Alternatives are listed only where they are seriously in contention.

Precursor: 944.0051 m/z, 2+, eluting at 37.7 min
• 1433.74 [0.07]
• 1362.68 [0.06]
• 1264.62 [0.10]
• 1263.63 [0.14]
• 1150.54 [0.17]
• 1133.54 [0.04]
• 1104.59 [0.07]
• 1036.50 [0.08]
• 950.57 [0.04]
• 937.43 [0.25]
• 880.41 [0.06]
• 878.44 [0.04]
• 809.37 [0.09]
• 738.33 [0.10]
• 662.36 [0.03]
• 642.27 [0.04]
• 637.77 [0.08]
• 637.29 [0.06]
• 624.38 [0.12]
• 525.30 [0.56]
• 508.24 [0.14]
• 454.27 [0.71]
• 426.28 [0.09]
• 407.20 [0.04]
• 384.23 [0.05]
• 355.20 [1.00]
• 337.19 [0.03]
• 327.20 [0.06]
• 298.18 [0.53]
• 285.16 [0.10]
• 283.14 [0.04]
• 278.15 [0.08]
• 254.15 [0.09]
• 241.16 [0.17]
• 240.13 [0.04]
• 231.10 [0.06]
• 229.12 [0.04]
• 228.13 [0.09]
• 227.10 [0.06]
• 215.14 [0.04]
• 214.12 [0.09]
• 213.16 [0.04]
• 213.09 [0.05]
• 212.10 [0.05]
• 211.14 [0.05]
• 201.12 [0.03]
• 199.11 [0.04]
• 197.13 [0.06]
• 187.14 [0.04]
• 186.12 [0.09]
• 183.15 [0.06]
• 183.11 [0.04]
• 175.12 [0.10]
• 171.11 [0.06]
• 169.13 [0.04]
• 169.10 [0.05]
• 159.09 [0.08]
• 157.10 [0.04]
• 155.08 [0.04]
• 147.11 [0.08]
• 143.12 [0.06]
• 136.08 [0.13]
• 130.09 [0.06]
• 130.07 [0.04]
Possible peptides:
1. (fo)-IVGGVAVINVGAATETEMK: 0.90
PTMs: formylation on the N-terminus
Error: +7.3 ppm
Backbone bonds with an ion: 17 of 18
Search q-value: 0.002
From protein: Chaperonin GroEL (groEL, A0A0K2G9S5)
Position in protein: 371-389
Organism: Nitrospira moscoviensis
Stretches of unproven order: I1-V2
Labelled peaks: 130.09 is y1-NH3, 143.12 is VA-CO internal, 147.11 is y1, 157.10 is VG internal, 171.11 is VA internal, 186.12 is NV-CO internal, 213.09 is TE-H2O internal, 213.16 is a2, 214.12 is NV internal, 228.13 is IN internal, 231.10 is TE internal, 241.16 is b2, 278.15 is y2, 285.16 is GGVA internal, 298.18 is b3, 327.20 is a4, 337.19 is b4-H2O, 355.20 is b4, 384.23 is INVG internal, 407.20 is y3, 454.27 is b5, 508.24 is y4, 525.30 is b6, 624.38 is b7, 637.29 is y5, 738.33 is y6, 809.37 is y7, 880.41 is y8, 937.43 is y9, 950.57 is b10, 1036.50 is y10, 1150.54 is y11, 1263.63 is y12, 1362.68 is y13, 1433.74 is y14

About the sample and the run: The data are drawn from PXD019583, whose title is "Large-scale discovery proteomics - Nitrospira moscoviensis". Origin (species): Nitrospira moscoviensis. Experimental condition: strain: M-1; genome: NZ_CP011801.1; material: cells; medium: NOB mineral salts medium with nitrite; setting: membrane bioreactor, steady state; extract: membrane protein fraction (DDM solubilised). The digesting enzyme was trypsin. Mass spectrometer: Q Exactive.